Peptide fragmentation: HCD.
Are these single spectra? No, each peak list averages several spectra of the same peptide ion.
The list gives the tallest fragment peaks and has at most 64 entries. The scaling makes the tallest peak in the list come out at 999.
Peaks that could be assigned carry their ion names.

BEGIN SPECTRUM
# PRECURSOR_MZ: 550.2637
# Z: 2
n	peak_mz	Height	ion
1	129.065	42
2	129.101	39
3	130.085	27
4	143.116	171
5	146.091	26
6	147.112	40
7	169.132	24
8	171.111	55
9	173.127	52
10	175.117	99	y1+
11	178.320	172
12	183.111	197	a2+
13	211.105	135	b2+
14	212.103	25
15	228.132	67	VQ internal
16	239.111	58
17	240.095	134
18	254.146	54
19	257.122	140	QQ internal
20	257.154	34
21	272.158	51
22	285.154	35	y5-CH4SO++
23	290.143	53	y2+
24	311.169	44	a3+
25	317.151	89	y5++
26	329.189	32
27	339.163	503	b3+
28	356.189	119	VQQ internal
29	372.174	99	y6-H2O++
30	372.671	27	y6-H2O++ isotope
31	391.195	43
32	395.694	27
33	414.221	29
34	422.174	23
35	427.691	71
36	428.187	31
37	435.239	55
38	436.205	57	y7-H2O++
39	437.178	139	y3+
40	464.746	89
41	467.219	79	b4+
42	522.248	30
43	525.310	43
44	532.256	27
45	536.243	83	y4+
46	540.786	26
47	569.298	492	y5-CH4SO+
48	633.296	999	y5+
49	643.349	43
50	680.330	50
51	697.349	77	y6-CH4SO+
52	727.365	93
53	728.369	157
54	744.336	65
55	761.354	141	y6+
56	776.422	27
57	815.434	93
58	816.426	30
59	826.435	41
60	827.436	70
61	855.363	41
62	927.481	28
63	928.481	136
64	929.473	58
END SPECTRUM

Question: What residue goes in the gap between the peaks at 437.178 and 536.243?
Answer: Measured gap 99.065 versus residue mass 99.068: a match to valine (V).

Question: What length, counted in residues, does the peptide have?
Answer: Residue count: 9.

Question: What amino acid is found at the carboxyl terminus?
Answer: Arginine, written R.

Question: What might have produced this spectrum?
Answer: {"Q[Gln->pyro-Glu]VQQPVM[Oxidation]DR": 0.99}

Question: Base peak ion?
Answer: m/z 633.296, ion y5+, the last 5 residues (PVMDR), charge 1+.